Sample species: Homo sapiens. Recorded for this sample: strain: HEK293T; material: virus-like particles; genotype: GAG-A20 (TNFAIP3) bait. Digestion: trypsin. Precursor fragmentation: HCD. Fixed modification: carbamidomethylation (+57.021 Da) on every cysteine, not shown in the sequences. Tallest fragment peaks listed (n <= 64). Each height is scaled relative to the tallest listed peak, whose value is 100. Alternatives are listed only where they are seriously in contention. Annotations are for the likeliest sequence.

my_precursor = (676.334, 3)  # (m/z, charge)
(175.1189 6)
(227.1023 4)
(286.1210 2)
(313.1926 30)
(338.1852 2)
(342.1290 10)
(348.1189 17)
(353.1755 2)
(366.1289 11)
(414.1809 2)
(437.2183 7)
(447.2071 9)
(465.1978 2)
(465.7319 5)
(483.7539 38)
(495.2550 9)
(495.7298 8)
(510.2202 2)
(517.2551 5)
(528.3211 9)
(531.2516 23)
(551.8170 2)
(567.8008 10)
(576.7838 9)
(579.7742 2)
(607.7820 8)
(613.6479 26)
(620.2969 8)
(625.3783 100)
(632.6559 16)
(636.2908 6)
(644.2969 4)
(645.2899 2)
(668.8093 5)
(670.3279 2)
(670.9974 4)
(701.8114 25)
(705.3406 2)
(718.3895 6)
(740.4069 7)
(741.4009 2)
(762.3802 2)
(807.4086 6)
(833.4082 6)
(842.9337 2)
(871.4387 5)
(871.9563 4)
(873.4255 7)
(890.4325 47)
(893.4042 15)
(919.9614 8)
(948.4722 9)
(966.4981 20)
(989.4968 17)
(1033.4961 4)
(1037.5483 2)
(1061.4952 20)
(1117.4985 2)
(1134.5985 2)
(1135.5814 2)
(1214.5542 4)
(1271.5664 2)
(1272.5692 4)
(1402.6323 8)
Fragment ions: 175.1189: y1, 227.1023: internal-EP, 286.1210: b3, 313.1926: y5²⁺, 342.1290: internal-PED, 414.1809: b5, 447.2071: b9²⁺, 483.7539: y8²⁺, 495.7298: b10²⁺, 510.2202: internal-PAPED, 528.3211: y4, 531.2516: b11²⁺, 567.8008: y10²⁺, 579.7742: b12²⁺, 613.6479: y17³⁺, 625.3783: y5, 632.6559: y18³⁺, 644.2969: b13²⁺, 670.3279: prec-H2O³⁺, 701.8114: b14²⁺, 740.4069: y6, 807.4086: y14²⁺, 842.9337: y15²⁺, 871.4387: y16²⁺, 893.4042: b9, 919.9614: y17²⁺, 948.4722: y18²⁺, 966.4981: y8, 1033.4961: a11, 1037.5483: y9, 1061.4952: b11, 1134.5985: y10, 1402.6323: b14
Proposed peptide: MGPGAHRGEPAPEDPPKQR
Conf.: 0.99
PTMs: none
Molecular formula: C85H135N29O27S
Protein: Tumor necrosis factor alpha-induced protein 3 (TNFAIP3, P21580)
Protein positions: 743-761
Species: Homo sapiens